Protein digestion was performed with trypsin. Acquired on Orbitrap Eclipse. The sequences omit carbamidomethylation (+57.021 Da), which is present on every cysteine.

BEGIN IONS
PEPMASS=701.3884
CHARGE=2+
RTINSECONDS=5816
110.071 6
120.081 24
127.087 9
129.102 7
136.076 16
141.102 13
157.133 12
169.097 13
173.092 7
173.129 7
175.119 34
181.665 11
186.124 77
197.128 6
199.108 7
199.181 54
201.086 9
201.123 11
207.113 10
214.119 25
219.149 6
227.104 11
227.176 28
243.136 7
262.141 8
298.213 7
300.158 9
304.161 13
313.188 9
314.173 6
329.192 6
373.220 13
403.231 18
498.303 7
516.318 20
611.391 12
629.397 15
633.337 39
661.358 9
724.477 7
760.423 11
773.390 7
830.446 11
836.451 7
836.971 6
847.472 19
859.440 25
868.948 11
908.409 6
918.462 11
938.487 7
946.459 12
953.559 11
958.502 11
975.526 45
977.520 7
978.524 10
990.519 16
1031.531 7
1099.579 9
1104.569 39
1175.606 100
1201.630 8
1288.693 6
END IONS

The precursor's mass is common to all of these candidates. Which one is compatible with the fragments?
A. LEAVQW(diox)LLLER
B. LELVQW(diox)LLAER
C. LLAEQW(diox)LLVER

LLAEQW(diox)LLVER, choice C. b and y ions matched to peaks: 5 for A, 4 for B and 13 for C.

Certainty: 90%
Peaks accounted for: 175.119: y1, 304.161: y2, 403.231: y3, 516.318: y4, 629.397: y5, 847.472: y6, 975.526: y7, 1104.569: y8, 1175.606: y9, 1288.693: y10, 227.176: b2, 298.213: b3, 773.390: b6, 498.303: y4-H2O, 611.391: y5-H2O, 830.446: y6-NH3, 958.502: y7-NH3, 199.181: a2, 173.092: int(AE-CO), 201.086: int(AE), 314.173: int(LAE)